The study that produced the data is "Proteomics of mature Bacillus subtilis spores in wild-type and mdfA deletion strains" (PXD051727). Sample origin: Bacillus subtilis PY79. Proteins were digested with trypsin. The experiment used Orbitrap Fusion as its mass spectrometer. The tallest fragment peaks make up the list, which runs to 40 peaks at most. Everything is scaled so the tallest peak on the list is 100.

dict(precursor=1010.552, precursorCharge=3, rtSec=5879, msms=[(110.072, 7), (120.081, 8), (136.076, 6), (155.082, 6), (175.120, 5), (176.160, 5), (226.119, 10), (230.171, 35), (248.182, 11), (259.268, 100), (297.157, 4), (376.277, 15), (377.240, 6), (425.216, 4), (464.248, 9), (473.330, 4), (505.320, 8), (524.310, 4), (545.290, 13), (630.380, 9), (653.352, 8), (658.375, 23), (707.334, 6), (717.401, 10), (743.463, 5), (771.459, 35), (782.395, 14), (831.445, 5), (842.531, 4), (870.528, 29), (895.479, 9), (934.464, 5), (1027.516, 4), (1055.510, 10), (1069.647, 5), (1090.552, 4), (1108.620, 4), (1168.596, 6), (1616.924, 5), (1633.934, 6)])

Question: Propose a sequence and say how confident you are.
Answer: (+229.16)-FFEEIC(+57.02)LLDQAFVK(+229.16)NPDEK(+229.16) - 0.99

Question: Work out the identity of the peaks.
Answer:
- 120.081: Imm-F
- 230.171: whole tag
- 376.277: y1
- 377.240: b1
- 505.320: y2
- 524.310: b2
- 653.352: b3
- 717.401: y4
- 782.395: b4
- 831.445: y5
- 895.479: b5
- 1027.516: a6
- 1055.510: b6
- 1168.596: b7
- 1616.924: y10-NH3
- 1633.934: y10

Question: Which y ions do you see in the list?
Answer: y1, y2, y4, y5 and y10.

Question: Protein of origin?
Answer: Elongation factor Ts (tsf, P80700), residues 234 to 252.

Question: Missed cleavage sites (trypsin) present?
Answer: Yes, 1; the enzyme did not cut after K14.